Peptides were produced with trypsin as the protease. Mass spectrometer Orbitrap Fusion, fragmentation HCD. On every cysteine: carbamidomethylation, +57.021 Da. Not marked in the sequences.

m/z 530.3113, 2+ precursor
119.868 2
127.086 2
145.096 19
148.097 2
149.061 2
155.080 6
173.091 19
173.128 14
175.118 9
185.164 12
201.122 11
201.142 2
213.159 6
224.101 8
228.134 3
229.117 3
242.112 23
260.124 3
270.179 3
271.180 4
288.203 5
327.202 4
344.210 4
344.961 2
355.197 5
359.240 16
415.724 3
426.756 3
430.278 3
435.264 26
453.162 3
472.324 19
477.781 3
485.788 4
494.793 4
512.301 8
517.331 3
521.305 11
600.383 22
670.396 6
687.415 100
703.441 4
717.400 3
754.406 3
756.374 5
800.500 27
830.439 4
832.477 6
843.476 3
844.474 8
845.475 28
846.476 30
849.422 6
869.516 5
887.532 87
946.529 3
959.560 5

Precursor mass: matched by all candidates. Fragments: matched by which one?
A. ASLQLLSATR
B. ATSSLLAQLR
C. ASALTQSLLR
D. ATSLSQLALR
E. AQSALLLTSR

D, peptide ATSLSQLALR.

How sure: 0.99
Fragment assignments:
| m/z | ion |
|---|---|
| 145.096 | a2 |
| 155.080 | b2-H2O |
| 173.091 | b2 |
| 173.128 | int(SL-CO) |
| 175.118 | y1 |
| 201.122 | int(SL) |
| 242.112 | b3-H2O |
| 260.124 | b3 |
| 271.180 | y2-NH3 |
| 288.203 | y2 |
| 344.210 | y6^2 |
| 355.197 | b4-H2O |
| 359.240 | y3 |
| 435.264 | y8-H2O^2 |
| 472.324 | y4 |
| 485.788 | y9-H2O^2 |
| 494.793 | y9^2 |
| 521.305 | prec-H2O^2 |
| 600.383 | y5 |
| 687.415 | y6 |
| 754.406 | b8-H2O |
| 800.500 | y7 |
| 869.516 | y8-H2O |
| 887.532 | y8 |